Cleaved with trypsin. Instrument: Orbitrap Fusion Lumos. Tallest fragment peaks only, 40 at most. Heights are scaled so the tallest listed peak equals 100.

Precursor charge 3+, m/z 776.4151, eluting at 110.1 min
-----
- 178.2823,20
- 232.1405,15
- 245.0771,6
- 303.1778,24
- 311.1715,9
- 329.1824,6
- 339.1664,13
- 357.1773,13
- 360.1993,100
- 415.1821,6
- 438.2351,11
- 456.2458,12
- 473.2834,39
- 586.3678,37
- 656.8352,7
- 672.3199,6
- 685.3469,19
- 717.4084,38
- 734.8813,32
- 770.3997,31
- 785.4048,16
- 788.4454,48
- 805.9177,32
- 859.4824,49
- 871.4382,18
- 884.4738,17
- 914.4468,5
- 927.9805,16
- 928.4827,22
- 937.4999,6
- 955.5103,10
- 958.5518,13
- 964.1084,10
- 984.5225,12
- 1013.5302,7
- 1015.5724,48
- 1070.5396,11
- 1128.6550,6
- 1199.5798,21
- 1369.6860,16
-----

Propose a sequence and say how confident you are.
{"EAGVVSEIVADEIGVAAMLLGAGR": 0.99}

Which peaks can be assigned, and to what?
232.14  y2+
245.08  DE internal
303.18  y3+
329.18  a4+
339.17  b4-H2O+
357.18  b4+
360.20  y4+
415.18  VADE internal
438.24  b5-H2O+
456.25  b5+
473.28  y5+
586.37  y6+
672.32  b7+
717.41  y7+
785.40  b8+
788.45  y8+
859.48  y9+
884.47  b9+
927.98  y19-NH3++
928.48  y19-NH3++ isotope
937.50  b10-H2O+
955.51  b10+
958.55  y10+
1015.57  y11+
1070.54  b11+
1128.66  y12+
1199.58  b12+
1369.69  b14+